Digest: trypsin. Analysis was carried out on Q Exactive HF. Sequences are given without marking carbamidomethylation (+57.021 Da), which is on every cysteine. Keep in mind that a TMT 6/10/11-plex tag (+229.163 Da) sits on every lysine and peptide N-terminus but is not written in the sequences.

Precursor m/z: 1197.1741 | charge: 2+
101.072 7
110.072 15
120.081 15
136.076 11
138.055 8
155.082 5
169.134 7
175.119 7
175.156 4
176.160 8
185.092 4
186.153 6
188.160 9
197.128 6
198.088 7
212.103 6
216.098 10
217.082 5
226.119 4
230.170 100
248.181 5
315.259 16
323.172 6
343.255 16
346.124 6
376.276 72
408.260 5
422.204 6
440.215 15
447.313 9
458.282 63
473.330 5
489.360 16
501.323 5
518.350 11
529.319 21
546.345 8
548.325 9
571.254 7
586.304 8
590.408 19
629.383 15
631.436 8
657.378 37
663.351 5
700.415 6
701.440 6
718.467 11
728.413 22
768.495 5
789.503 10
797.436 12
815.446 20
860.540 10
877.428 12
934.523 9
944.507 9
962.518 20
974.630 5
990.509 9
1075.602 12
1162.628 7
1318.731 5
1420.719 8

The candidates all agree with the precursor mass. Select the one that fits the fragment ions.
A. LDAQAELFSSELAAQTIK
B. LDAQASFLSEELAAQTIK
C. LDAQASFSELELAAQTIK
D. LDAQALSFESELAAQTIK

B

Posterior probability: 99%
Peaks accounted for: 101.072 imm(Q), 120.081 imm(F), 217.082 internal SE, 230.170 cleaved tag, 315.259 a_1, 343.255 b_1, 346.124 internal SEE, 376.276 y_1, 458.282 b_2, 489.360 y_2, 501.323 a_3, 529.319 b_3, 590.408 y_3, 629.383 a_4, 657.378 b_4, 700.415 a_5, 701.440 y_4-NH3, 718.467 y_4, 728.413 b_5, 789.503 y_5, 797.436 b_6-H2O, 815.446 b_6, 860.540 y_6, 934.523 a_7, 944.507 b_7-H2O, 962.518 b_7, 1075.602 b_8, 1162.628 b_9, 1318.731 y_10, 1420.719 b_11